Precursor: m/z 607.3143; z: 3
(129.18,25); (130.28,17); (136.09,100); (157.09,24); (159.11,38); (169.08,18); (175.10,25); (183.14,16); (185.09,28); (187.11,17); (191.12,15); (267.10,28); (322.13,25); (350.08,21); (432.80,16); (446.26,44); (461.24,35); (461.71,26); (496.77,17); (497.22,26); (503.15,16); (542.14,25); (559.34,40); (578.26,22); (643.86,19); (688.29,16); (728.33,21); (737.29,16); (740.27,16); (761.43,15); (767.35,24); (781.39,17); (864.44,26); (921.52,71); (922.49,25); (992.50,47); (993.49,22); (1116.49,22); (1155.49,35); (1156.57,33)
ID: LAYWMYAGPAHIGTLR, probability 99%
PTMs: none; Chemical formula: C86H126N22O20S; Matched intensity: 66%; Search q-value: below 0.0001; Protein: Light-independent protochlorophyllide reductase subunit B (chlB, Q10Y17); Order not shown by the fragments: L1-A2, P9-H11, G13-L15
Ion assignments: imm(Y) = 136.09; a2 or y1-H2O = 157.09; imm(W) = 159.11; y1 = 175.10; b2 = 185.09; y8 2+ = 432.80; y4 = 446.26; y9 2+ = 461.24; y10 2+ = 497.22; y5 = 559.34; y11 2+ = 578.26; y12 2+ = 643.86; b12 2+ = 688.29; y13-NH3 2+ or y13-H2O 2+ = 728.33; y13 2+ = 737.29; y7 or b14 2+ = 767.35; y8 = 864.44; y9 = 921.52; y9 iso1 = 922.49; y10 = 992.50; y10 iso1 = 993.49; y11 = 1155.49

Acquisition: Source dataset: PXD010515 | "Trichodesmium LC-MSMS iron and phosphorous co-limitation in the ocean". The sample is from Trichodesmium erythraeum IMS101. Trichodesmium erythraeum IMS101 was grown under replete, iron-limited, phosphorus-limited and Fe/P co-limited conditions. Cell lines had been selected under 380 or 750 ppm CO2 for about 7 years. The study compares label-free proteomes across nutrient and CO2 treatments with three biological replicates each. Conditions of this sample: strain: IMS101. Digested with trypsin. MS instrument: Orbitrap Fusion. Fragment masses are of low resolution, good to about 0.5 m/z.